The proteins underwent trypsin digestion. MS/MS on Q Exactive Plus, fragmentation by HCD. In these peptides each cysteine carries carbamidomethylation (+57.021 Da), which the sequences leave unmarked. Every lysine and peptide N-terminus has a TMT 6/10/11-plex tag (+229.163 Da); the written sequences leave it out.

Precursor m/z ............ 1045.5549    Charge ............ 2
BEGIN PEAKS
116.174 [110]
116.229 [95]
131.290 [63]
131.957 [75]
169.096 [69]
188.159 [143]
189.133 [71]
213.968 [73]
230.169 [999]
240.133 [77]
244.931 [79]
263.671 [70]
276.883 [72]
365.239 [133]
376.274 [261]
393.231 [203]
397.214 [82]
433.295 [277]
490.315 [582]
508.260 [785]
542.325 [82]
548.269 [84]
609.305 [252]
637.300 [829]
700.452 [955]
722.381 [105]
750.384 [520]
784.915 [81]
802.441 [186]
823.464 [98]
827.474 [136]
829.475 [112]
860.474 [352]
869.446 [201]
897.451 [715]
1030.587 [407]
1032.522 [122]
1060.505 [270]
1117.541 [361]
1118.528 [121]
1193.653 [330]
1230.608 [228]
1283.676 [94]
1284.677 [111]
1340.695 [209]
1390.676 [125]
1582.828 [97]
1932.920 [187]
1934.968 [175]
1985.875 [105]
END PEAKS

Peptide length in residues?
A total of 14 residues.

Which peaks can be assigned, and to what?
376.27 [y1], 433.30 [y2], 490.32 [y3], 700.45 [y5], 860.47 [y6], 1030.59 [y8], 1193.65 [y9], 1582.83 [y12], 393.23 [b1], 508.26 [b2], 637.30 [b3], 750.38 [b4], 897.45 [b5], 1060.51 [b6], 1117.54 [b7], 1230.61 [b8], 365.24 [a1], 609.31 [a3], 1032.52 [a6], 230.17 [tag ion]

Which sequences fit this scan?
YDEIFYGLCPLGGK
Probability: 99%

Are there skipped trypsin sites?
There are none.

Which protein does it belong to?
EH domain containing 2 (LOC107049991, A0A1D5PH79), residues 447 to 460.

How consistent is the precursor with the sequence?
m/z calculated: 1045.5553. Resulting error: -0.4 ppm.

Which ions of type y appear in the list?
y1, y2, y3, y5, y6, y8, y9 and y12.